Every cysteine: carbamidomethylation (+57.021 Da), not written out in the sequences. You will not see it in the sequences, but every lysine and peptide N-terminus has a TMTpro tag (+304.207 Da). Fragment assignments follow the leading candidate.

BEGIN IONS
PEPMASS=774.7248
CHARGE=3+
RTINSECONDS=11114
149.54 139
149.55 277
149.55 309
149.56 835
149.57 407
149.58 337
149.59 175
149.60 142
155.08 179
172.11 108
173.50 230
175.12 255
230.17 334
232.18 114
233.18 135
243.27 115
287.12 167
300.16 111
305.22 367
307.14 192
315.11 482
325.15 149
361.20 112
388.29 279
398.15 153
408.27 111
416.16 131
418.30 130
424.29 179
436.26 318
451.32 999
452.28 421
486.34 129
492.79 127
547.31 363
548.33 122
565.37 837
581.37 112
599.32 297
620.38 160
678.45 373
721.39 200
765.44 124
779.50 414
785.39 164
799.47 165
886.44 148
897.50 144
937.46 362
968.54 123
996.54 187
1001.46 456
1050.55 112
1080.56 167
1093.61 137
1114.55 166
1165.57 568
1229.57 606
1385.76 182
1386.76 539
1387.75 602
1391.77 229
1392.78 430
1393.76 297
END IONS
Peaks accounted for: 451.32 y1 +K, 565.37 y2 +N, 678.45 y3 +L, 779.50 y4 +T, 1093.61 y7 +PGC, 547.31 y7++, 452.28 b1 +F, 599.32 b2 +M(+15.99), 785.39 b4 +AD, 886.44 b5 +T, 1001.46 b6 +D, 1114.55 b7 +L, 1229.57 b8 +D, 548.33 y2-NH3, 721.39 b4-CH4SO, 937.46 b6-CH4SO, 1050.55 b7-CH4SO, 1165.57 b8-CH4SO, 424.29 a1, 315.11 internal PGC, 416.16 internal PGCT, 305.22 intact tag
Sequence: FM(+15.99)ADTDLDPGCTLNK
Estimated confidence: almost certain
Modified residues: oxidation on M2 | Calculated mass: 2321.1529 Da | Precursor error: -0.1 ppm | Intensity explained: 45% | Backbone bonds with an ion: 11 of 14 | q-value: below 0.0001 | Taxon: Mus musculus | Measured neutral mass: 2321.153 Da | Order not shown by the fragments: A3-D4, P9-C11

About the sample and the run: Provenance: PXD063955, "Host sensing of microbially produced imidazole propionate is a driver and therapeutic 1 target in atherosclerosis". The material is from Mus musculus. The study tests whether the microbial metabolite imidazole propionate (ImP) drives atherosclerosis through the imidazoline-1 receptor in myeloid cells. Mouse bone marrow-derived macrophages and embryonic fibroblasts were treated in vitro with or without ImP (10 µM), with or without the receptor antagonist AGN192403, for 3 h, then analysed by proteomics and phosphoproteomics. Proteolysis was carried out with trypsin. The peptide ions were fragmented by HCD; the mass spectrometer was Orbitrap Fusion.